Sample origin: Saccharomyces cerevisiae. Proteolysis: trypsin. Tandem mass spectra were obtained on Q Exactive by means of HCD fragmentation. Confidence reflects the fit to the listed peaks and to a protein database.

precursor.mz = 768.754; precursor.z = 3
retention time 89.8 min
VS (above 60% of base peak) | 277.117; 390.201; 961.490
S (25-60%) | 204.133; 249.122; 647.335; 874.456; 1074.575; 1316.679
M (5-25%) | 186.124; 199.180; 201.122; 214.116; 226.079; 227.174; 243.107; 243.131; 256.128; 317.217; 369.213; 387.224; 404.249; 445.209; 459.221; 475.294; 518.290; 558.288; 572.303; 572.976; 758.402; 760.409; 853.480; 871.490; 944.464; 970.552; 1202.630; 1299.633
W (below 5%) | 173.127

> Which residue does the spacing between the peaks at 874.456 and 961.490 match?
Delta = 87.034; match: serine (S) (residue mass 87.032).

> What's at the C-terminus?
Lysine, symbol K.

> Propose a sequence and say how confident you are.
FELISVSLVNQLSNIENSIGK
Confidence in the match: secure

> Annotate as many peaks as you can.
277.12 b2 | 961.49 y9 | 390.20 b3 | 249.12 a2 | 204.13 y2 | 647.34 y6 | 1074.58 y10 | 874.46 y8 | 1316.68 y12 | 243.11 internal NQ | 518.29 y5 | 201.12 internal IS | 404.25 y4 | 760.41 y7 | 317.22 y3 | 970.55 b9-H2O | 758.40 b7-H2O | 1202.63 y11 | 227.17 internal LI | 243.13 internal EL | 572.30 b5-H2O | 214.12 internal VN | 944.46 y9-NH3 | 871.49 b8-H2O | 387.22 y4-NH3 | 186.12 y2-H2O | 199.18 internal LI-CO | 173.13 internal IS-CO

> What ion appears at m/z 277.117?
The ion b2 gives the peak at m/z 277.117; it corresponds to the first 2 residues (FE), charge 1+.

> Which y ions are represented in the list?
y2, y3, y4, y5, y6, y7, y8, y9, y10, y11 and y12.